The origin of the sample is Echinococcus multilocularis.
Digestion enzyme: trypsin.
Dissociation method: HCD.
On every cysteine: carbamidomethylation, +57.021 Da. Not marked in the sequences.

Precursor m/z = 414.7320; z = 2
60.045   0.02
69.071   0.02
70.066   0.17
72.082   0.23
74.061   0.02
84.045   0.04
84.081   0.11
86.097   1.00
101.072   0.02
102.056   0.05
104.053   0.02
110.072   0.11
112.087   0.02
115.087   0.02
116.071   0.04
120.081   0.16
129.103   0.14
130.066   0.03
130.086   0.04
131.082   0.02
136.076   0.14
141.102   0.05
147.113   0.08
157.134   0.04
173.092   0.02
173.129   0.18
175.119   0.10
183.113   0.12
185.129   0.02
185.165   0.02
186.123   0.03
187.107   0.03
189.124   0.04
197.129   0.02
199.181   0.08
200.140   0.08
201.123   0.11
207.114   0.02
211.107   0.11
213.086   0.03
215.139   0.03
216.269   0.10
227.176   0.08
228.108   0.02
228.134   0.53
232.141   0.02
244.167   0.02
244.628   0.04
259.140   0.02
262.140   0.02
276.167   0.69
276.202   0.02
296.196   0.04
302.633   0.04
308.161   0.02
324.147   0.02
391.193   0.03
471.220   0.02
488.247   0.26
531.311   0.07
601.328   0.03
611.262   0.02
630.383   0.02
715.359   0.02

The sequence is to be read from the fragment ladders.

The precursor has m/z 414.7320 and charge 2+, which gives a neutral mass of 827.449 Da.

y-ion ladder, read starting at the C-terminus, from H2O plus a proton (19.018):
y1 175.119: +156.101 = R
y2 276.167: +101.048 = T
y3 391.193: +115.026 = D
y4 488.247: +97.054 = P
y5 601.328: +113.081 = L/I
MH+ minus the last y ion: 227.13 = a gap that may be A + R, or L/I + N, or Q + V (this step gives no order)

Sequence with mass gaps: <gap 227.13>LPDTR. L stands for leucine or isoleucine, which have the same mass.

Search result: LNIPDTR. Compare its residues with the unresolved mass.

LN accounts for the 227.13 gap (calc. 227.127).
Whole peptide: calculated 827.450 Da, measured 827.449.

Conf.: 99%
Labelled peaks:
70.066  Imm-P
74.061  Imm-T
86.097  Imm-L/I
112.087  Imm-R-NH3
175.119  y1
200.140  a2
211.107  b2-NH3
213.086  PD internal
228.134  b2
244.628  y4++
259.140  y2-NH3
276.167  y2
391.193  y3
471.220  y4-NH3
488.247  y4
601.328  y5